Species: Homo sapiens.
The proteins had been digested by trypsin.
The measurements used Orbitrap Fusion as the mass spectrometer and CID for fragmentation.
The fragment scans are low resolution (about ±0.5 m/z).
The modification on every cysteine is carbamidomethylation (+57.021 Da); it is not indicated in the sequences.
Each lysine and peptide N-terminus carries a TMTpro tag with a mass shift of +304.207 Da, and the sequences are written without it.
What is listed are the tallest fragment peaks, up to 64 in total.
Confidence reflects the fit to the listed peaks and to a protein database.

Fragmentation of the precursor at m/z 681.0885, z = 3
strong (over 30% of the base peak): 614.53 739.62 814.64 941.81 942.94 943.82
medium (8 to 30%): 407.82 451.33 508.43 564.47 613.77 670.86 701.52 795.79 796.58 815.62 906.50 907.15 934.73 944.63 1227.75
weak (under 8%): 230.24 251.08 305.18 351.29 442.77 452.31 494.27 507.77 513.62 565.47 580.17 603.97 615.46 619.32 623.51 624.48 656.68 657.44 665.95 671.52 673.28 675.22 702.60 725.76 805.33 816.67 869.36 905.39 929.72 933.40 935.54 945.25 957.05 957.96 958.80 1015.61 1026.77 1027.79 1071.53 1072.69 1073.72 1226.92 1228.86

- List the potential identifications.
  FKMPDLHLK
Estimated confidence: 0.99
Close rivals: none in contention

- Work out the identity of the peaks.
  y1 +K 451.33
y2 +L 564.47
y3 +H 701.52
y3^2+ 351.29
y4 +L 814.64
y4^2+ 407.82
y6 +PD 1026.77
y8^2+ +KM 795.79
b2^2+ +FK 442.77
b3 +M 1015.61
b3^2+ 508.43
b5 +PD 1227.75
b5^2+ 614.53
b6^2+ +L 670.86
b7^2+ +H 739.62
parent-18^3+ 675.22
y2 isotope 565.47
y3 isotope 702.60
y4 isotope 815.62
y6 isotope 1027.79
b5 isotope 1228.86

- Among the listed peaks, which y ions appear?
  y1, y2, y3, y4, y6 and y8.

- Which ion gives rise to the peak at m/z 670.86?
  The peak at m/z 670.86 is assigned to b6^2+, which represents the first 6 residues (FKMPDL), charge 2+.

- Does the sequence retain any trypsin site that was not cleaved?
  Missed cleavages: 1; C-terminal to K2.